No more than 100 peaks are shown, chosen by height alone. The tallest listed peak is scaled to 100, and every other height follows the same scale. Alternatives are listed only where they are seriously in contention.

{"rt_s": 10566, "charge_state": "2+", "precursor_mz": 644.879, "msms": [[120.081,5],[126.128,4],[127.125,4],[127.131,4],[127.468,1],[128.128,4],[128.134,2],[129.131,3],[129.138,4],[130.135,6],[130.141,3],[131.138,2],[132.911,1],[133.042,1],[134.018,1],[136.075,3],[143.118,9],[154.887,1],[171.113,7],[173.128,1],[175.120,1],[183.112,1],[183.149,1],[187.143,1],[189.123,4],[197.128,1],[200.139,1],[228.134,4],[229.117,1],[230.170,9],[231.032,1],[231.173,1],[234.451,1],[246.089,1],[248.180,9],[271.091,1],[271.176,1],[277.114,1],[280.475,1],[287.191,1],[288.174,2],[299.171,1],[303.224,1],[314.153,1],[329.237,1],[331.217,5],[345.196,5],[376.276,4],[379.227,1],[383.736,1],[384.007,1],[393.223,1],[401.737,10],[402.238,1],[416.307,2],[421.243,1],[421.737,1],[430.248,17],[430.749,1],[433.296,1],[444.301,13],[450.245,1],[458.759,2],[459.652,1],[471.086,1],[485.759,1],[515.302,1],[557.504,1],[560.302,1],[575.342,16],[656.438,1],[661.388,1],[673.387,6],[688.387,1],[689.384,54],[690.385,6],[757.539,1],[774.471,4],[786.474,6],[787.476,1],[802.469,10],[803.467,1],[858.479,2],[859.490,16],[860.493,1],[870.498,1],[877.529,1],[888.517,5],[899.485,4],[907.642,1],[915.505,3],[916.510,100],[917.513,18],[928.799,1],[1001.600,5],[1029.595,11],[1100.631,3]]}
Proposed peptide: (+229.16)-TLMNLGGLAVA [0.99]
Calculated mass: 1287.7423 Da
Backbone bonds with an ion: 9 of 10
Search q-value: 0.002
Species: Homo sapiens
Observed mass: 1287.743 Da
Termini: one end was not made by the enzyme
Assigned peaks:
| m/z | ion |
|---|---|
| 189.123 | y2 +VA |
| 331.217 | b1 +(+229.16)-T |
| 444.301 | b2 +L |
| 575.342 | b3 +M |
| 689.384 | b4 +N |
| 802.469 | b5 +L |
| 859.490 | b6 +G |
| 916.510 | b7 +G |
| 1029.595 | b8 +L |
| 1100.631 | b9 +A |
| 171.113 | y2-H2O |
| 899.485 | b7-NH3 |
| 303.224 | a1 |
| 416.307 | a2 |
| 661.388 | a4 |
| 774.471 | a5 |
| 888.517 | a7 |
| 1001.600 | a8 |
| 200.139 | int. NL-CO |
| 228.134 | int. NL |
| 246.089 | int. MN |
| 299.171 | int. GGLA |
| 230.170 | whole tag |
| 126.128 | reporter |
| 127.125 | reporter |
| 127.131 | reporter |
| 128.128 | reporter |
| 128.134 | reporter |
| 129.131 | reporter |
| 129.138 | reporter |
| 130.135 | reporter |
| 130.141 | reporter |
| 131.138 | reporter |
| 231.173 | whole tag 13C |
| 690.385 | b4 13C |
| 803.467 | b5 13C |
| 860.493 | b6 13C |
| 917.513 | b7 13C |

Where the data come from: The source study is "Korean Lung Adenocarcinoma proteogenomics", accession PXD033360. Sample organism: Homo sapiens. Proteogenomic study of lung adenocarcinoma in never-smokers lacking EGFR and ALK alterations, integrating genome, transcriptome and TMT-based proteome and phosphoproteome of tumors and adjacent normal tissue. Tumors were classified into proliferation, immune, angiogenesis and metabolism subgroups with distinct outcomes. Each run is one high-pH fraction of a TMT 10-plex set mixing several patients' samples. Experimental condition: material: lung tissue; clinical group: never-smoker lung adenocarcinoma without EGFR or ALK alteration; extract: tryptic peptides, high-pH reversed-phase fraction, global proteome; fraction: 23. The proteins were cleaved with trypsin. Fragmentation: HCD; instrument: Q Exactive.